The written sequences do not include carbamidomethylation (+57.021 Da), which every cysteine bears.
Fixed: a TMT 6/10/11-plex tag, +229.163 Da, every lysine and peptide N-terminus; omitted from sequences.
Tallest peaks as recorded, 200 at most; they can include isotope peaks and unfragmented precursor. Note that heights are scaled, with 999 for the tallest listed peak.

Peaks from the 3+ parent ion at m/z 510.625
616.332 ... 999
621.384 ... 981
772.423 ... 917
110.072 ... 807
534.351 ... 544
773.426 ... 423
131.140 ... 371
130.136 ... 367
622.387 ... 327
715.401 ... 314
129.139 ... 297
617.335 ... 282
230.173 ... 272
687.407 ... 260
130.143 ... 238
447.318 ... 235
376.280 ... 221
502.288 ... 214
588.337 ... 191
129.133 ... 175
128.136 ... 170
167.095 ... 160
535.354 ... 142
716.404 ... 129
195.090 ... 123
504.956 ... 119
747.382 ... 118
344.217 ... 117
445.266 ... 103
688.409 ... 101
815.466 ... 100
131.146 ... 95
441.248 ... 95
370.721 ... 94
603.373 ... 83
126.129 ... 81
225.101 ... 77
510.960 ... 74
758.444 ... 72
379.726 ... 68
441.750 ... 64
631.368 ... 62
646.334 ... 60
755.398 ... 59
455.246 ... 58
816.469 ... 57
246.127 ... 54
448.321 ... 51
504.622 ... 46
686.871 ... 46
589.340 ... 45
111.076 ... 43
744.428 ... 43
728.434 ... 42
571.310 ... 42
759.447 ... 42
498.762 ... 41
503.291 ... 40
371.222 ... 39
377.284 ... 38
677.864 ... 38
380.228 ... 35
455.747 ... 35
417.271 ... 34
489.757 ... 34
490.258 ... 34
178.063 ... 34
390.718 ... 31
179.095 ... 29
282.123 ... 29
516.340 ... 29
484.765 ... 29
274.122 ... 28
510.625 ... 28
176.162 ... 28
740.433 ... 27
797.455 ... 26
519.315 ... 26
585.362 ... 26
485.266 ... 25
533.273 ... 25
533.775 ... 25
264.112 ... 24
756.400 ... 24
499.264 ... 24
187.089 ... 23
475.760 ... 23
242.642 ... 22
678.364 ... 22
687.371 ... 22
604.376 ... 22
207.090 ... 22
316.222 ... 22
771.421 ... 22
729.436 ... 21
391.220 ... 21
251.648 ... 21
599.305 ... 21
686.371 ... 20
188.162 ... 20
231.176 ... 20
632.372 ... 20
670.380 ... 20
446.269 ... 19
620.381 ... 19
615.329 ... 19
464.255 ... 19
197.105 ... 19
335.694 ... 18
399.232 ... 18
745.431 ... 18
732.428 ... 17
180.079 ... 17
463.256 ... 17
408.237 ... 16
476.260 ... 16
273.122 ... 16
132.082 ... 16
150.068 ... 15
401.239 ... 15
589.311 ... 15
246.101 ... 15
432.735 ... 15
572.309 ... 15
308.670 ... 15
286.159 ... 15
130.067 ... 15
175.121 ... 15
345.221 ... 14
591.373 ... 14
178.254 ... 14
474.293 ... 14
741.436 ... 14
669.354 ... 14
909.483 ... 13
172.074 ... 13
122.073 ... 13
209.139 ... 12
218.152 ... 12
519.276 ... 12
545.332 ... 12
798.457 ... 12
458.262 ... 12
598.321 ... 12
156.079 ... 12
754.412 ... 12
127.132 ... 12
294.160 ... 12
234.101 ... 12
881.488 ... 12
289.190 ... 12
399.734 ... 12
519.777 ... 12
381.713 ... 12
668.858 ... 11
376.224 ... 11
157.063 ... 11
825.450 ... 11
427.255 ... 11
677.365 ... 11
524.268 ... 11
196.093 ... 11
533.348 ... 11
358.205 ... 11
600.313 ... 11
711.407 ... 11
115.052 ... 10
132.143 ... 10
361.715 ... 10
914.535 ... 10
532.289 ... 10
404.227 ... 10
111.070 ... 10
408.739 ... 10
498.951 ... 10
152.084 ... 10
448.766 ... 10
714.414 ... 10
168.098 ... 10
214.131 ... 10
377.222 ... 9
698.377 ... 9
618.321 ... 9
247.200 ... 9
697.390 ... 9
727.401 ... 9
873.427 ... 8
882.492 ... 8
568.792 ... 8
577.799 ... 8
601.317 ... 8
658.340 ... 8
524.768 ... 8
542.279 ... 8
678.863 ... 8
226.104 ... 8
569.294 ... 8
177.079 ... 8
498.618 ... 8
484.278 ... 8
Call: NTGNVGHSSAK
Match probability: 0.99
Mods: only the fixed ones; Formula: C58[13C]8H110N18[15N]2O21; Cleavages seen: 10 of 10; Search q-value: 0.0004; Protein match: Methyl-accepting chemotaxis sensory transducer (Dhaf_0686, B8FVW4); Organism: Desulfitobacterium hafniense; Neutral mass: 1528.853 Da
Assigned peaks: 376.280: y1; 447.318: y2; 534.351: y3; 621.384: y4; 758.444: y5; 379.726: y5^2; 815.466: y6; 408.237: y6^2; 914.535: y7; 344.217: b1; 445.266: b2; 502.288: b3; 616.332: b4; 715.401: b5; 772.423: b6; 909.483: b7; 455.246: b7^2; 498.762: b8^2; 542.279: b9^2; 577.799: b10^2; 516.340: y3-H2O; 603.373: y4-H2O; 740.433: y5-H2O; 370.721: y5-H2O^2; 797.455: y6-H2O; 399.232: y6-H2O^2; 448.766: y7-H2O^2; 427.255: b2-H2O; 484.278: b3-H2O; 598.321: b4-H2O; 599.305: b4-NH3; 697.390: b5-H2O; 698.377: b5-NH3; 754.412: b6-H2O; 755.398: b6-NH3; 489.757: b8-H2O^2; 533.273: b9-H2O^2; 568.792: b10-H2O^2; 316.222: a1; 417.271: a2; 474.293: a3; 588.337: a4; 687.407: a5; 744.428: a6; 881.488: a7; 504.622: precursor-H2O^3; 510.625: precursor^3; 167.095: internal GH-CO; 172.074: internal GN; 195.090: internal GH; 197.105: internal HS-CO; 207.090: internal HS-H2O; 225.101: internal HS; 264.112: internal GHS-H2O; 273.122: internal TGN; 282.123: internal GHS; 294.160: internal VGH; 110.072: H immonium; 230.173: intact tag; 126.129: reporter ion; 127.132: reporter ion; 128.136: reporter ion; 129.133: reporter ion; 129.139: reporter ion; 130.136: reporter ion; 130.143: reporter ion; 131.140: reporter ion; 131.146: reporter ion; 111.076: H immonium+i; 132.143: reporter ion+i; 168.098: internal GH-CO+i; 196.093: internal GH+i; 226.104: internal HS+i; 231.176: intact tag+i; 345.221: b1+i; 371.222: y5-H2O^2+i; 377.284: y1+i; 380.228: y5^2+i; 399.734: y6-H2O^2+i; 408.739: y6^2+i; 446.269: b2+i; 448.321: y2+i; 455.747: b7^2+i; 490.258: b8-H2O^2+i; 499.264: b8^2+i; 503.291: b3+i; 533.775: b9-H2O^2+i; 535.354: y3+i; 569.294: b10-H2O^2+i; 589.340: a4+i; 600.313: b4-NH3+i; 601.317: b4-NH3+2i; 604.376: y4-H2O+i; 617.335: b4+i; 622.387: y4+i; 688.409: a5+i; 716.404: b5+i; 741.436: y5-H2O+i; 745.431: a6+i; 756.400: b6-NH3+i; 759.447: y5+i; 773.426: b6+i; 798.457: y6-H2O+i; 816.469: y6+i; 882.492: a7+i

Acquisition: Sample origin: Desulfitobacterium hafniense DCB-2. The digestion used trypsin. The spectra come from Orbitrap Fusion Lumos, and fragmentation was by HCD.